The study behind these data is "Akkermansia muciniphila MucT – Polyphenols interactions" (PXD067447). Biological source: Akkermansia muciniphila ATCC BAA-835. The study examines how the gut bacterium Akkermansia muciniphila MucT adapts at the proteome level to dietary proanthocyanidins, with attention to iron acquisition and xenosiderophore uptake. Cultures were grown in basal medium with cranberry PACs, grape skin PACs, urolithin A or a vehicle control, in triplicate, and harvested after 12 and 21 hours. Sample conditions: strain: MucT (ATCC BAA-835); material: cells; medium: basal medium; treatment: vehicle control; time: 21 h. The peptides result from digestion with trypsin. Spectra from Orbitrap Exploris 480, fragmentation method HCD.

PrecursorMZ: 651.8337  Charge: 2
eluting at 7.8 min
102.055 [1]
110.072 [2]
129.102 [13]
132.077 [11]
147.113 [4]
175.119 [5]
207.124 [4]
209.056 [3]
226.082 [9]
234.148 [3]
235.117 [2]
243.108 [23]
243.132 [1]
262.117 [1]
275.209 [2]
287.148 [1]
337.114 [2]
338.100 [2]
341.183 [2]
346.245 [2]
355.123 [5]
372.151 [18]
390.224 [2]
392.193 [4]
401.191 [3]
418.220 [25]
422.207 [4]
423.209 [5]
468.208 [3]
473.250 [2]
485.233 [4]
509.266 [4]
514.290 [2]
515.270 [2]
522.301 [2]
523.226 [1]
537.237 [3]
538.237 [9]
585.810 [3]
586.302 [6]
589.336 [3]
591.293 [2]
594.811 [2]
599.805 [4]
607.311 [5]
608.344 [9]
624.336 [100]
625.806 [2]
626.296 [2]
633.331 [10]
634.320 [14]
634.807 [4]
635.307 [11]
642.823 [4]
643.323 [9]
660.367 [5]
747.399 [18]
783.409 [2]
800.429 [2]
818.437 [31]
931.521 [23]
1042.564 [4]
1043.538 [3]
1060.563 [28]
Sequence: NQELASANEAKK, very strong
Molecular formula: C53H91N17O21 | Monoisotopic mass: 1301.6575 Da | Mass error: -3.6 ppm | Cleavages seen: 10 of 11 | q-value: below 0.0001 | Protein: Uncharacterized protein (Amuc_1229, B2URG9) | Protein positions: 84-95 | Species: Akkermansia muciniphila | Observed mass: 1301.653 Da
Fragment assignments: y1 at 147.11, y2 at 275.21, y3 at 346.25, y5 at 589.34, y6 at 660.37, y7 at 747.40, y8 at 818.44, y9 at 931.52, y10 at 1060.56, y11++ at 594.81, b2 at 243.11, b3 at 372.15, b4 at 485.23, y1-H2O at 129.10, y8-H2O at 800.43, y10-NH3 at 1043.54, y11-H2O++ at 585.81, y11-NH3++ at 586.30, b2-NH3 at 226.08, b3-NH3 at 355.12, b4-NH3 at 468.21, prec-NH3++ at 643.32, int EL at 243.13, imm. E at 102.06